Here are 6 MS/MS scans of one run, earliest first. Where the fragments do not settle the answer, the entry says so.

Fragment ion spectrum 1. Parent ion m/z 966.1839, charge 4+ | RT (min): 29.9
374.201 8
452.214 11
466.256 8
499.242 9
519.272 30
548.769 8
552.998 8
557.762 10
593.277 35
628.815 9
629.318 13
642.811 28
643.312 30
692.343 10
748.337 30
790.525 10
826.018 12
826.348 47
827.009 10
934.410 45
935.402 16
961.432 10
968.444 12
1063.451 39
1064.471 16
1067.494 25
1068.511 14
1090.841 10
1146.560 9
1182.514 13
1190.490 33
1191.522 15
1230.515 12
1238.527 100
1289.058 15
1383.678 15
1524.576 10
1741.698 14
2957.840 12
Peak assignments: 519.272 -> y4, 748.337 -> y7 +GGD, 934.410 -> y9 +GE, 1063.451 -> y10 +E, 1191.522 -> y11 +K, 1238.527 -> y21²⁺, 826.018 -> y21³⁺, 961.432 -> y25³⁺, 374.201 -> b4, 557.762 -> b10²⁺, 593.277 -> b11²⁺ +A, 642.811 -> b12²⁺ +V, 1383.678 -> b13 +V, 692.343 -> b13²⁺, 452.214 -> internal PPQE, 643.312 -> b12²⁺ 13C, 826.348 -> y21³⁺ 13C
Rank 1: STKGPFAQC[+57.0215]HAVVPPQEHFEEC[+57.0215]MKEGEGGDALC[+57.0215]R selected as M+3 [high, 90%]
Chemical formula: C162H248N48O54S4
Calculated monoisotopic mass: 3857.7018 Da
Intensity explained: 63%
Precursor neutral mass: 3860.706 Da (M+3 peak)

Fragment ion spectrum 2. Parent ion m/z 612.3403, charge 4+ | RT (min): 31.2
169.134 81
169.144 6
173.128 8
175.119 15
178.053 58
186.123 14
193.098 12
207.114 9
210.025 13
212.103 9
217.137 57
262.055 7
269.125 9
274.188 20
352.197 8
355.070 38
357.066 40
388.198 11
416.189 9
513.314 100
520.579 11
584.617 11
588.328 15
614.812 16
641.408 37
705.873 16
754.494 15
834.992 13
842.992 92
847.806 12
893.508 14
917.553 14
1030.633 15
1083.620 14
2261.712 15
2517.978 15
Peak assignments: 175.119 -> y1 +R, 513.314 -> y4 +PIQ, 641.408 -> y5 +K, 754.494 -> y6 +I, 917.553 -> y7 +Y, 1030.633 -> y8 +L, 842.992 -> y14²⁺, 893.508 -> y15²⁺ +T, 217.137 -> a2, 186.123 -> internal GK, 212.103 -> internal PN, 269.125 -> internal GPN, 416.189 -> internal GPNF
Rank 1: IMGPNFTPGKKEDLYIKPIQR selected as M+1 [low, 45%]; IMGPNFTPGKKEDLYLKPIQR selected as M+1 [low, 45%]
Precursor neutral mass: 2445.332 Da (M+1 peak)

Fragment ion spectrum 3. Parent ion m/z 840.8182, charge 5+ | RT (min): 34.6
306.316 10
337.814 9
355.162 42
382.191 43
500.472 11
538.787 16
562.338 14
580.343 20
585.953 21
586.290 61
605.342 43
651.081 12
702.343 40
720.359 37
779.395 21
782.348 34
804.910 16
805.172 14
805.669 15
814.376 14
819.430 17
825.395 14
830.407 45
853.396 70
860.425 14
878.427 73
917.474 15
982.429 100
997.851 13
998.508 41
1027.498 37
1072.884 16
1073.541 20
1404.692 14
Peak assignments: 605.342 -> y5, 720.359 -> y6 +D, 819.430 -> y7 +V, 538.787 -> y9²⁺ +EK, 702.343 -> y12²⁺ +PDD, 878.427 -> y16²⁺, 585.953 -> y16³⁺, 997.851 -> y28³⁺, 1072.884 -> y30³⁺ +PQ, 382.191 -> b3 +LHM, 782.348 -> b7, 853.396 -> b8 +A, 982.429 -> b9 +E, 1073.541 -> b20²⁺, 825.395 -> a8, 355.162 -> internal EPQ, 586.290 -> y16³⁺ 13C
Rank 1: LHMVEDGAEPQELTEALGPKPSIPPGTPDDEKVDTSNRK selected as M+2 [high, 90%]
Chemical formula: C179H289N49O65S
Calculated monoisotopic mass: 4197.0536 Da
Intensity explained: 67%
Precursor neutral mass: 4199.055 Da (M+2 peak)

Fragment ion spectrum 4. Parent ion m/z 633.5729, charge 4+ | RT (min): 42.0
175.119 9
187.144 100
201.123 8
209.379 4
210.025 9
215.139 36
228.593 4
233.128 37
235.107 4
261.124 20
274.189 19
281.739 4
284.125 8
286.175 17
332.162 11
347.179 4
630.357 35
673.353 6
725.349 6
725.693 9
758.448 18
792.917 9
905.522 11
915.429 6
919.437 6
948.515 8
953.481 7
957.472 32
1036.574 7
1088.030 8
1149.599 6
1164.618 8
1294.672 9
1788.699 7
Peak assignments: 175.119 -> y1 +R, 274.189 -> y2 +V, 630.357 -> y6, 758.448 -> y7 +K, 905.522 -> y8 +F, 1036.574 -> y9 +M, 1164.618 -> y10 +Q, 792.917 -> y13²⁺ +YKE, 957.472 -> y16²⁺ +AEE, 725.349 -> y18³⁺ +PY, 215.139 -> b2 +TL, 286.175 -> b3 +A, 187.144 -> a2, 233.128 -> internal PY-CO, 235.107 -> internal YA, 261.124 -> internal PY, 332.162 -> internal APY
Rank 1: TLAAPYAEEYKEQMFKAVGEVR selected as M+1 [very high, 99%]
Chemical formula: C114H176N28O35S
Calculated monoisotopic mass: 2529.2574 Da
Intensity explained: 77%
Precursor neutral mass: 2530.262 Da (M+1 peak)

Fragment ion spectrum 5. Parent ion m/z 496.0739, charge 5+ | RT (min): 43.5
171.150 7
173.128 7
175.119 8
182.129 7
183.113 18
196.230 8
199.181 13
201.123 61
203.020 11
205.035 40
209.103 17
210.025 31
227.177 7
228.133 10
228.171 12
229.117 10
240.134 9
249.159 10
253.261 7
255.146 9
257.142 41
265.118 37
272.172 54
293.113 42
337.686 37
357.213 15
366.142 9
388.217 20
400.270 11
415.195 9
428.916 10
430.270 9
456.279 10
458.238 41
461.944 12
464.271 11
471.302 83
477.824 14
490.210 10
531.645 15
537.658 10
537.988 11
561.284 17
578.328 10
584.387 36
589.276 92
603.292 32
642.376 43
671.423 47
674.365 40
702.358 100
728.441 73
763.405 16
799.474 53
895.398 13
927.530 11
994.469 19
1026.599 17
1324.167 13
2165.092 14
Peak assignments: 175.119 -> y1 +R, 272.172 -> y2 +P, 400.270 -> y3 +K, 471.302 -> y4 +A, 584.387 -> y5 +L, 671.423 -> y6 +S, 728.441 -> y7 +G, 799.474 -> y8 +A, 927.530 -> y9 +Q, 464.271 -> y9²⁺, 1026.599 -> y10 +V, 578.328 -> y11²⁺ +E, 642.376 -> y12²⁺ +K, 458.238 -> b4, 589.276 -> b5 +M, 702.358 -> b6 +L, 994.469 -> b8 +YE, 255.146 -> y2-NH3, 561.284 -> a5, 674.365 -> a6, 173.128 -> internal SL-CO, 183.113 -> internal SL-H2O, 201.123 -> internal SL, 228.133 -> internal VQ, 228.171 -> internal VK, 229.117 -> internal EV, 265.118 -> internal YE-CO, 293.113 -> internal YE, 357.213 -> internal VKE, 456.279 -> internal EVVK, 490.210 -> internal SRDM
Rank 1: VSRDMLYEVVKEVQAGSLAKPR selected as M+1 [very high, 99%]
Chemical formula: C108H183N31O33S
Calculated monoisotopic mass: 2474.3315 Da
Intensity explained: 69%
Precursor neutral mass: 2475.333 Da (M+1 peak)

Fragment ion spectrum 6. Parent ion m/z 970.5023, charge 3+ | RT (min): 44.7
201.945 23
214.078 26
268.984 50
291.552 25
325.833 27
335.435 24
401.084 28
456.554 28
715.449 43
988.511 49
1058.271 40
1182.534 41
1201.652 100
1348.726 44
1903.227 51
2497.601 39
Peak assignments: 715.449 -> y7, 1201.652 -> y11, 1348.726 -> y12 +F, 988.511 -> b9
Rank 1: YLRQEGLGAWEEKFTEQQITGVGLR selected as M+1 [low, 60%]
Precursor neutral mass: 2908.485 Da (M+1 peak)

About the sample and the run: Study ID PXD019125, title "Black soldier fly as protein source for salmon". Taxon: Salmo salar. The study tested how diets with graded levels of black soldier fly larvae meal or paste, replacing part of the protein of a fishmeal and plant protein control diet, affect gut health, immune response and the skin mucus proteome of pre-smolt Atlantic salmon. Seven diets (two controls, three larvae meal levels, two larvae paste levels) were fed to triplicate tanks for seven weeks, and skin mucus from three fish per diet was analysed by label-free proteomics. Sample details: material: skin mucus; time: 7 weeks of feeding. The sample was digested using trypsin. Spectra were acquired by HCD fragmentation; the instrument was Q Exactive.